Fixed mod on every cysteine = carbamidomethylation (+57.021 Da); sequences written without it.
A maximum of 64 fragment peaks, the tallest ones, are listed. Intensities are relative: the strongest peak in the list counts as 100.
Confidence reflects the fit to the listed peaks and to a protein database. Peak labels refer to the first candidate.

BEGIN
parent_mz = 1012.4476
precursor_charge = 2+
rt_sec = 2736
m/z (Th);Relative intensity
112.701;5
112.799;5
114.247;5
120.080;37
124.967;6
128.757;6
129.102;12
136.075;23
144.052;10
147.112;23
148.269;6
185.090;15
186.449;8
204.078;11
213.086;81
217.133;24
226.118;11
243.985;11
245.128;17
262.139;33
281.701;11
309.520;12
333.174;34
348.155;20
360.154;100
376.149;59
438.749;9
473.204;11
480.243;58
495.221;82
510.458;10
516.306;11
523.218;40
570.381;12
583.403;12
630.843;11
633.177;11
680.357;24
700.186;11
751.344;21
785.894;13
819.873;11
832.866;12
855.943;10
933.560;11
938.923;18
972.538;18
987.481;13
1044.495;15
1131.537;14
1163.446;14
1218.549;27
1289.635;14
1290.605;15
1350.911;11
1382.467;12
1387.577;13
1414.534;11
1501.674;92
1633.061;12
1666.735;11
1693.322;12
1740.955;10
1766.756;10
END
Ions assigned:
b3 360.154
y15 1501.674
a4 495.221
PD internal 213.086
PDY internal 376.149
y4 480.243
b4 523.218
Imm-F 120.080
y3 333.174
y2 262.139
y12 1218.549
y6 680.357
a2 217.133
y1 147.112
Imm-Y 136.075
y15^2 751.344
y18^2 938.923
b2 245.128
y10 1044.495
PD-28 internal 185.090
y11 1131.537
b12-18 1163.446
y14-17 1387.577
y9 987.481
y1-18 129.102
y16^2 832.866
PDYP internal 473.204
Ranked matches:
  FPDYPDASSGGSYSIFADK (99%)
Monoisotopic mass: 2022.8847 Da | Share of listed intensity explained: 70% | Cleavages seen: 13 of 18 | Observed mass: 2022.881 Da

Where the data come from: The sample: run type: standard. Tandem mass spectra were obtained by HCD. The peptides are synthetic standards.